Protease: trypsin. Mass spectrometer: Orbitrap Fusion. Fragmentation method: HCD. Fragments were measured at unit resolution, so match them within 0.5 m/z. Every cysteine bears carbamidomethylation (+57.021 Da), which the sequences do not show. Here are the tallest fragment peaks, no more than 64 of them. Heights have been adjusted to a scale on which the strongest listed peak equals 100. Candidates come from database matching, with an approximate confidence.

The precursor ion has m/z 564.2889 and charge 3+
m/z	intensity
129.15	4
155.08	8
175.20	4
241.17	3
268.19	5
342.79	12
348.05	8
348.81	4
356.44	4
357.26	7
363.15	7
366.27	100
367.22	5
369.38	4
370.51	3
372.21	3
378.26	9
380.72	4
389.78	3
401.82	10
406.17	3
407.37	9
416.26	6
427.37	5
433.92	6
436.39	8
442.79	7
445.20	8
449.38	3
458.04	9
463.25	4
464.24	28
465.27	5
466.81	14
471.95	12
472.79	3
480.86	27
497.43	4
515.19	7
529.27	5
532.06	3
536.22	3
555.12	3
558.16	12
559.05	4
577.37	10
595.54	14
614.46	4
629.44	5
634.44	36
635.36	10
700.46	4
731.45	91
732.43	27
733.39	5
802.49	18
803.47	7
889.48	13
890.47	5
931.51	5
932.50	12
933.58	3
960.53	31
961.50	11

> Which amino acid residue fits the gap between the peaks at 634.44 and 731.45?
The observed gap, 97.01, agrees with the residue mass of proline (P), 97.05.

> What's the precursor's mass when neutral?
That works out to 1689.845 Da: (m/z − 1.00728) × 3.

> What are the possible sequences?
TRKENMEAPGITSTR, 99%

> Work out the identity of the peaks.
175.20 y_1, 363.15 y_3, 464.24 y_4, 577.37 y_5, 634.44 y_6, 731.45 y_7, 366.27 y_7^2, 802.49 y_8, 401.82 y_8^2, 931.51 y_9, 532.06 y_10^2, 629.44 b_5, 380.72 b_6^2, 889.48 b_7, 445.20 b_7^2, 960.53 b_8, 480.86 b_8^2, 529.27 b_9^2, 558.16 b_10^2, 614.46 b_11^2, 241.17 b_2-NH3, 436.39 b_7-H2O^2, 471.95 b_8-H2O^2, 465.27 y_4 iso1, 635.36 y_6 iso1, 803.47 y_8 iso1, 890.47 b_7 iso1, 961.50 b_8 iso1

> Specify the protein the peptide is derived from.
Formate dehydrogenase alpha subunit (Tat pathway signal) (fdh3A, A0A1P8QL43), residues 455 to 469; number of other genes with the same peptide: 1.

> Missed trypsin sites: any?
2, after R2 and K3.